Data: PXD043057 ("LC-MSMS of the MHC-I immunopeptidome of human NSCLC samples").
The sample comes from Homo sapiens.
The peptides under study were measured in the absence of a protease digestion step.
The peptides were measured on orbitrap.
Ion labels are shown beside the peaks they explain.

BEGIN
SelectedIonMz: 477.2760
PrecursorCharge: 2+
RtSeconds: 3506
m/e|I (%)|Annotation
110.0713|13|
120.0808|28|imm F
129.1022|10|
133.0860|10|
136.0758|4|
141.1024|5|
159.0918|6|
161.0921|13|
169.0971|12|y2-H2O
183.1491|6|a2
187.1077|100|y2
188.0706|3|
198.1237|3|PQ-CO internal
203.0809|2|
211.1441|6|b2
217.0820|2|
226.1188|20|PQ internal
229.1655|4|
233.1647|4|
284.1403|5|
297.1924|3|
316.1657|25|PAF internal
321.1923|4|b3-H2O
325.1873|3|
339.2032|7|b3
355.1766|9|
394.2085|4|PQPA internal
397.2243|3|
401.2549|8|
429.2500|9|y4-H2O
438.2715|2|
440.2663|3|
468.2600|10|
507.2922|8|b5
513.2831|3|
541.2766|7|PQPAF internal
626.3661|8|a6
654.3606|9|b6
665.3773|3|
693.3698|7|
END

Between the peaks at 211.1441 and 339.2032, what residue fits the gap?
Here the gap is 128.0591, a match for glutamine (Q) with its residue mass of 128.0586.

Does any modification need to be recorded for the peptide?
No.

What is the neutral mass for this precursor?
M = (m/z − 1.00728) × 2 = 952.537 Da.

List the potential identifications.
LPQPAFIPA - 99%

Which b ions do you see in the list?
b2, b3, b5 and b6.